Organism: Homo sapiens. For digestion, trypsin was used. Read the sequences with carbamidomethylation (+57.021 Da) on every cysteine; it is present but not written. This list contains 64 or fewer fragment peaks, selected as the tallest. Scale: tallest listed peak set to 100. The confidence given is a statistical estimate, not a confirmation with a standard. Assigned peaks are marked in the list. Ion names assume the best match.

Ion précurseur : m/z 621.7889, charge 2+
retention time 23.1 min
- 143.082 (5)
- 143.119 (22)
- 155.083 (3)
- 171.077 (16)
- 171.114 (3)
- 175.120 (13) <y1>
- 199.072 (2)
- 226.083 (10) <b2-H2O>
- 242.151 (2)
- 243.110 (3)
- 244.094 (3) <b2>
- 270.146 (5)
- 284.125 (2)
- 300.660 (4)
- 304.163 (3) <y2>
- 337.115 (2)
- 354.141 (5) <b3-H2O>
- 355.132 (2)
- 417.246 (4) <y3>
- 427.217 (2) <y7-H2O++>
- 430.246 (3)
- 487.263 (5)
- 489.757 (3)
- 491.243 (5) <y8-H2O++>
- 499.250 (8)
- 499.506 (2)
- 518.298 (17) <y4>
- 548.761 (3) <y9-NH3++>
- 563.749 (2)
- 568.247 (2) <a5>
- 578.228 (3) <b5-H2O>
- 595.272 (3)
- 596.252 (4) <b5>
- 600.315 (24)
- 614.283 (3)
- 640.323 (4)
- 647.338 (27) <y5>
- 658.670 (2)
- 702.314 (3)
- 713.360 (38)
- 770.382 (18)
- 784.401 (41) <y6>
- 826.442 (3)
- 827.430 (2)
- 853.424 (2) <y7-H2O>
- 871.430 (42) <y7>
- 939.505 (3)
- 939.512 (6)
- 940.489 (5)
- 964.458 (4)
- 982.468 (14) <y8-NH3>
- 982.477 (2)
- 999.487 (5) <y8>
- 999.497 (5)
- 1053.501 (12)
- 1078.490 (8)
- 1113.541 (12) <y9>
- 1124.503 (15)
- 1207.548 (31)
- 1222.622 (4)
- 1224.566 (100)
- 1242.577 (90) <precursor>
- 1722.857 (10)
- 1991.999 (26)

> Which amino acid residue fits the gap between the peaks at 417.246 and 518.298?
That is a gap of 101.052, so it matches threonine (T) (residue mass 101.048).

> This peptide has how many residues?
10 residues.

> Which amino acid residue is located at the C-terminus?
That is arginine (R).

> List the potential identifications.
1. ENQSHETLER (very high, 99%)

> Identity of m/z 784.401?
m/z 784.401 is identified as y6, representing the last 6 residues (HETLER), charge 1+.

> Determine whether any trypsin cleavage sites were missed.
No.

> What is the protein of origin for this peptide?
Nestin (NES, P48681), residues 561 to 570.